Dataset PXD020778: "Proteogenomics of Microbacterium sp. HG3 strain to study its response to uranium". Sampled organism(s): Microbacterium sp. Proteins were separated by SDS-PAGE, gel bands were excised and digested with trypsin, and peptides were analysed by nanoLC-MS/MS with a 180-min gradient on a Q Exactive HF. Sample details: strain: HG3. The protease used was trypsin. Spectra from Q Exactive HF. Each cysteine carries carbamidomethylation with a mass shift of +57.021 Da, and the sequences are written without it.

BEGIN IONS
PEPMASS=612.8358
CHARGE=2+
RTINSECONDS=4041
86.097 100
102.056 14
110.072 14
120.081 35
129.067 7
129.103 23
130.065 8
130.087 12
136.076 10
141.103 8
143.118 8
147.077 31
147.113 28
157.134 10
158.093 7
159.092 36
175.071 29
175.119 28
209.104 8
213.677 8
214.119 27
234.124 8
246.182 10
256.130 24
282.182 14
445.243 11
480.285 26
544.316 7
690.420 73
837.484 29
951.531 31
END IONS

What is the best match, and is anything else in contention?
SSVNFPIAYVK, near certain

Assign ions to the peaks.
ion	m/z
imm(L/I)	86.097
imm(F)	120.081
y1-H2O	129.103
y1-NH3	130.087
imm(Y)	136.076
a2	147.077
y1	147.113
b2	175.071
int VN	214.119
y2	246.182
b3-H2O	256.130
int PIA	282.182
int PIAY	445.243
y4	480.285
int PIAYV	544.316
y6	690.420
y7	837.484
y8	951.531